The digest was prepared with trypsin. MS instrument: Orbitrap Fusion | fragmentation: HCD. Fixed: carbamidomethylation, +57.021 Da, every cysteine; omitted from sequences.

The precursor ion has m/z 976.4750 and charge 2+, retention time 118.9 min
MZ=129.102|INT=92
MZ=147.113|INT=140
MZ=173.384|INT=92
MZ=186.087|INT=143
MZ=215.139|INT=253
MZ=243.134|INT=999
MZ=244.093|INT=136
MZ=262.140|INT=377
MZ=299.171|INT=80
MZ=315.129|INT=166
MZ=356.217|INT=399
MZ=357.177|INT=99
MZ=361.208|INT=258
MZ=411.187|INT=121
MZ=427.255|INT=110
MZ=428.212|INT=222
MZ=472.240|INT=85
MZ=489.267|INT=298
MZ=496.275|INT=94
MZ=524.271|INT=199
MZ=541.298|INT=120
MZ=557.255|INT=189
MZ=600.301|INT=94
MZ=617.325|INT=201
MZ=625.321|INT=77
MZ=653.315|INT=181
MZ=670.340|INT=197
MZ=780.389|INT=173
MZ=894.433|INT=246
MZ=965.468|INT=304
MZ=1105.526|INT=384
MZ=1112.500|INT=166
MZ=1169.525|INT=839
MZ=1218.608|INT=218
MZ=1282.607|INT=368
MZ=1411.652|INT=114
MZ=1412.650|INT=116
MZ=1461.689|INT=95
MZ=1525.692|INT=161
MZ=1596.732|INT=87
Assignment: LEIANELGMSNYQQVDK [firm]
Mods: none | Chemical formula: C83H134N22O30S | Calculated mass: 1950.9357 Da | Error: -0.1 ppm | Bonds covered: 14 of 16 | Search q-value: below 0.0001 | Precursor neutral mass: 1950.935 Da | Stretches of unproven order: L1-E2, M9-S10
Ions assigned: 147.113 [y1 +K]; 262.140 [y2 +D]; 361.208 [y3 +V]; 489.267 [y4 +Q]; 617.325 [y5 +Q]; 780.389 [y6 +Y]; 894.433 [y7 +N]; 1112.500 [y9 +MS]; 1169.525 [y10 +G]; 1282.607 [y11 +L]; 1411.652 [y12 +E]; 1525.692 [y13 +N]; 1596.732 [y14 +A]; 243.134 [b2 +LE]; 356.217 [b3 +I]; 427.255 [b4 +A]; 541.298 [b5 +N]; 670.340 [b6 +E]; 129.102 [y1-H2O]; 472.240 [y4-NH3]; 600.301 [y5-NH3]; 524.271 [b5-NH3]; 653.315 [b6-NH3]; 215.139 [a2]; 186.087 [AN internal]; 244.093 [NE internal]; 299.171 [IAN internal]; 315.129 [ANE internal]; 357.177 [NEL internal]; 428.212 [EIAN internal]; 1412.650 [y12 M+1]